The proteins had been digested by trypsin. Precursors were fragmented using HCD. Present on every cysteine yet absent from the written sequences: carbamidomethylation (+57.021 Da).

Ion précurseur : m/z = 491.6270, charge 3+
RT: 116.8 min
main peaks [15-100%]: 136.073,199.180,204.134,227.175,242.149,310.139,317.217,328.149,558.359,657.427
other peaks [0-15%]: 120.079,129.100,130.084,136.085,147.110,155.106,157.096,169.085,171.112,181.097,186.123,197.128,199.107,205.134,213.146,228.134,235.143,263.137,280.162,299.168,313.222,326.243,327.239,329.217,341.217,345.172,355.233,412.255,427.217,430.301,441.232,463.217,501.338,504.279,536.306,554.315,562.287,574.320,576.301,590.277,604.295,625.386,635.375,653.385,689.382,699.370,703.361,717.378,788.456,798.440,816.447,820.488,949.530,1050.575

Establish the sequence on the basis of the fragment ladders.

Given a precursor m/z of 491.6270 and a charge of 3+, the neutral mass equals 1471.859 Da.

Here is the y series, read from the C-terminus and starting from water plus a proton (19.018):
y1 147.110: +128.092 = K
y2 204.134: +57.024 = G
y3 317.217: +113.083 = L/I
y4 430.301: +113.084 = L/I
y5 501.338: +71.037 = A
y6 558.359: +57.021 = G
y7 657.427: +99.068 = V
y8 820.488: +163.061 = Y
y9 949.530: +129.042 = tentatively E
y10 1050.575: +101.045 = T
Delta (MH+ - last y): 422.29 = a gap (residues unknown)

b series from the N-terminal end, starting value H+ (1.007):
b2 227.175: +226.168 = tentatively L/I + L/I
b3 326.243: +99.068 = V
b(n) 653.385: +327.142 = a gap (residues unknown)
b(n) 816.447: +163.062 = Y

Joining the ladders at b 326.243 and y 1050.575: 97.06 = P

Together the steps give [226.168]VPT[129.042]YVGALLGK, with each open stretch written as its mass. L is written for L/I.

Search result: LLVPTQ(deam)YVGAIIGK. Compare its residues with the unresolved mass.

LL weighs 226.168, for the gap of 226.168.
Q(deam) weighs 129.043, for the gap of 129.042.
Whole peptide: calculated 1471.865 Da, measured 1471.859.

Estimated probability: 0.99
Fragment matches: 129.100 -> y1-H2O, 130.084 -> y1-NH3, 136.073 -> imm Y, 147.110 -> y1, 157.096 -> internal VG, 171.112 -> internal IG, 181.097 -> internal PT-H2O, 186.123 -> y2-H2O, 197.128 -> internal VP, 199.107 -> internal PT, 199.180 -> a2, 204.134 -> y2, 227.175 -> b2, 228.134 -> internal VGA, 235.143 -> internal YV-CO, 242.149 -> internal GAI, 263.137 -> internal YV, 310.139 -> internal PTQ(deam)-H2O, 317.217 -> y3, 326.243 -> b3, 328.149 -> internal PTQ(deam), 329.217 -> y7++, 341.217 -> internal VGAI, 355.233 -> internal GAII, 427.217 -> internal VPTQ(deam), 430.301 -> y4, 501.338 -> y5, 558.359 -> y6, 574.320 -> y11++, 590.277 -> internal PTQ(deam)YV, 625.386 -> a6, 635.375 -> b6-H2O, 653.385 -> b6, 657.427 -> y7, 788.456 -> a7, 798.440 -> b7-H2O, 816.447 -> b7, 820.488 -> y8, 949.530 -> y9, 1050.575 -> y10